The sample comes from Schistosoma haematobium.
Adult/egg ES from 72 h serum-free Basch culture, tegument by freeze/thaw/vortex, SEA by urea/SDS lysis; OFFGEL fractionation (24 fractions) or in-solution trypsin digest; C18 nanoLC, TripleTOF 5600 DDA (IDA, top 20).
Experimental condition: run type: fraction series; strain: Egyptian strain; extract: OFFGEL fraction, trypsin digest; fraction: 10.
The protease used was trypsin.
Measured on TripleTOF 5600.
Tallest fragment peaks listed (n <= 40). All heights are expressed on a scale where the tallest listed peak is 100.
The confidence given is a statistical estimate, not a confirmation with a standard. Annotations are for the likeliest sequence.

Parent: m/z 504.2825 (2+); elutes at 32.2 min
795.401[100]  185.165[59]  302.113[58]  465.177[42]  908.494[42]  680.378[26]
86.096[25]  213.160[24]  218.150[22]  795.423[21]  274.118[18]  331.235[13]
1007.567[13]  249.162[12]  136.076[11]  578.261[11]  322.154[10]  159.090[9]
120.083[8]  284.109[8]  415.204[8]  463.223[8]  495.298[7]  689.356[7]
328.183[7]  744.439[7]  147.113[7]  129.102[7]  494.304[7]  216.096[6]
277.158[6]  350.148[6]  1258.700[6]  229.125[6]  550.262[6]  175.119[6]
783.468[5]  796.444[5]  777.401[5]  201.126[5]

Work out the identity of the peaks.
mz,ion
147.113,y1
218.150,y2
331.235,y3
494.304,y4
680.378,y5
795.401,y6
908.494,y7
213.160,b2
328.183,b3
129.102,y1-H2O
201.126,y2-NH3
777.401,y6-H2O
185.165,a2
274.118,int DW-CO
302.113,int DW
322.154,int WY-CO
350.148,int WY
465.177,int DWY
578.261,int LDWY
86.096,imm. L/I
136.076,imm. Y
159.090,imm. W

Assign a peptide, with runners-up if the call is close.
VLDWYIAK (confidence 99%)

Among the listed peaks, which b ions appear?
b2 and b3.

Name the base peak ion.
The peak at m/z 795.401 is assigned to y6, which represents the last 6 residues (DWYIAK), charge 1+.

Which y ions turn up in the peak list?
y1, y2, y3, y4, y5, y6 and y7.